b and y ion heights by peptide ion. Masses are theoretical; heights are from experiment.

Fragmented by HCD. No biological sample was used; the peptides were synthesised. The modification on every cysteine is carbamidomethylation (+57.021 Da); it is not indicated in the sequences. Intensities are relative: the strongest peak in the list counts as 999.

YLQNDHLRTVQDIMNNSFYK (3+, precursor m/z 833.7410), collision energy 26
147.113 166 y1
277.155 333 b2
310.176 333 y2
571.291 166 b9++
620.825 500 b10++
684.855 333 b11++
742.368 999 b12++
772.362 333 y6
798.910 333 b13++
808.398 333 y13++
864.941 500 y14++
903.403 333 y7
933.470 500 y15++
990.983 333 y16++
1016.487 333 y8
1048.005 999 y17++
1095.523 333 b18++
1112.034 833 y18++
1131.514 500 y9
1177.055 166 b19++
1259.573 500 y10

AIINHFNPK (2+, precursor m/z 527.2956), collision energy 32
147.113 140 y1
185.128 919 b2
244.166 819 y2
298.213 120 b3
321.672 220 y5++
358.208 370 y3
378.693 490 y6++
405.716 10 b7++
412.255 30 b4
435.235 999 y7++
491.777 300 y8++
505.277 470 y4
549.314 150 b5
642.336 529 y5
696.383 150 b6
756.379 869 y6
810.426 290 b7
869.463 959 y7
907.478 10 b8
982.547 10 y8

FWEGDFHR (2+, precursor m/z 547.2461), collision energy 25
175.119 50 y1
312.178 30 y2
334.155 450 b2
380.672 20 y6++
459.246 80 y3
463.198 70 b3
473.712 280 y7++
574.273 30 y4
631.295 400 y5
635.246 20 b5
760.337 999 y6
919.373 20 b7
946.417 90 y7